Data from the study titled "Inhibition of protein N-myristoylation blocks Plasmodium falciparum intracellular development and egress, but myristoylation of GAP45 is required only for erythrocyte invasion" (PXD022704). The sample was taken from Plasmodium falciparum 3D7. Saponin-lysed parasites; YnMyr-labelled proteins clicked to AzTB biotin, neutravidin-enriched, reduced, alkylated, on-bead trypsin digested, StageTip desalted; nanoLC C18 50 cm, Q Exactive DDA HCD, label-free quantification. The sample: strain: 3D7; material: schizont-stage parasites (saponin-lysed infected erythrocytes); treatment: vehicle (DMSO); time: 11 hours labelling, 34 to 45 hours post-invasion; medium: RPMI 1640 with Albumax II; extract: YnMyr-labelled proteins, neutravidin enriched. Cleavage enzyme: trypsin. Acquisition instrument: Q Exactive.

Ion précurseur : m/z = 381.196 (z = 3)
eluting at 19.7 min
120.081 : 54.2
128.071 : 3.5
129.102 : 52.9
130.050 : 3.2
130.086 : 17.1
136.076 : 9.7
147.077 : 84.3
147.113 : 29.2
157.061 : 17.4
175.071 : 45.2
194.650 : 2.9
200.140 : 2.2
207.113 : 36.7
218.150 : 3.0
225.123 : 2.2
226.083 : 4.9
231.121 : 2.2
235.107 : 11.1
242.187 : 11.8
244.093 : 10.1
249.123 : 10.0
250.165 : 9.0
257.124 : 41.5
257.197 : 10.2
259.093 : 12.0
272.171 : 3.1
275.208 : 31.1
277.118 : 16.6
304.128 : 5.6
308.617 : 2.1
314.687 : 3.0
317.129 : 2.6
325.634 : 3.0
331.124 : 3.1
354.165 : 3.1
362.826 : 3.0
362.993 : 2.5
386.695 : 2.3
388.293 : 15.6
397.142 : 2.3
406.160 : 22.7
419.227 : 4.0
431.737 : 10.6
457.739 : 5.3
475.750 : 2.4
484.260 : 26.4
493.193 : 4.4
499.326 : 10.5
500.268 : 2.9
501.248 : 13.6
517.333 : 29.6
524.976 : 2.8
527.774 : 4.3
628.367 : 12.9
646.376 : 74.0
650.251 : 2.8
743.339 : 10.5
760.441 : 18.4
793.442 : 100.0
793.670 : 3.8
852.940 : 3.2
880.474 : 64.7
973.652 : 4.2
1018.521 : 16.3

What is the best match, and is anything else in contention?
#1 SSSSFEEIKK: high

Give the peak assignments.
120.081 imm(F); 129.102 y(1)-H2O; 130.086 y(1)-NH3; 147.077 a(2); 147.113 y(1); 157.061 b(2)-H2O; 175.071 b(2); 194.650 y(3)^2; 207.113 internal SF-CO; 235.107 internal SF; 242.187 internal IK; 244.093 b(3)-H2O; 249.123 internal FE-CO; 250.165 y(4)-H2O^2; 257.197 y(2)-H2O; 259.093 internal EE; 275.208 y(2); 277.118 internal FE; 314.687 y(5)-H2O^2; 331.124 b(4)-H2O; 388.293 y(3); 406.160 internal FEE; 431.737 y(7)-H2O^2; 475.750 y(8)-NH3^2; 484.260 y(8)^2; 493.193 internal SFEE; 499.326 y(4)-H2O; 500.268 internal EEIK; 517.333 y(4); 527.774 y(9)^2; 628.367 y(5)-H2O; 646.376 y(5); 793.442 y(6); 880.474 y(7)

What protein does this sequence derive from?
3-methyl-2-oxobutanoate dehydrogenase (2-methylpropanoyl-transferring) (PF3D7_0504600, Q8I0X1), residues 51 to 60.